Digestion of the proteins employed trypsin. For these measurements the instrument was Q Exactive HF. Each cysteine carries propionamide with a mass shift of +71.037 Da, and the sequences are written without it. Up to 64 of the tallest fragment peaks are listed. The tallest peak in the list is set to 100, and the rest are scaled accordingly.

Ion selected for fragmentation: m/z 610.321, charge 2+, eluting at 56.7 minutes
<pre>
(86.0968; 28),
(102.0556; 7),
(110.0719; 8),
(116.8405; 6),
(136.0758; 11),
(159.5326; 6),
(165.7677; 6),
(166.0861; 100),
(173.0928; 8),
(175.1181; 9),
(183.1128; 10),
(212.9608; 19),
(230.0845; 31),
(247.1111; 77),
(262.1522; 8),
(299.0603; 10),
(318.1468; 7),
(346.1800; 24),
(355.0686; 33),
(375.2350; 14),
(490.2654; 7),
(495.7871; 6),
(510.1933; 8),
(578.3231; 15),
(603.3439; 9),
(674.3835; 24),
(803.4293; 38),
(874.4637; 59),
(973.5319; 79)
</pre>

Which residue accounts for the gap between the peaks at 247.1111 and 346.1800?
The gap amounts to 99.0689; the matching residue is valine (V) at residue mass 99.0684.

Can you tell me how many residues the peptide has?
The peptide is 11 residues long.

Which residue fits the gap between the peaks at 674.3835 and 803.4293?
Measured gap 129.0458 versus residue mass 129.0426: a match to glutamate (E).

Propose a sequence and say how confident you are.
{"VM(+15.99)VAEALDISR": "99%"}

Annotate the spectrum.
y1 175.1181
y2 262.1522
y3 375.2350
y4 490.2654
y5 603.3439
y6 674.3835
y7 803.4293
y8 874.4637
y9 973.5319
b2 247.1111
b3 346.1800
b2-CH4SO 183.1128
p-CH4SO++ 578.3231
int(M(+15.99)VA) 318.1468
L/I immonium 86.0968
E immonium 102.0556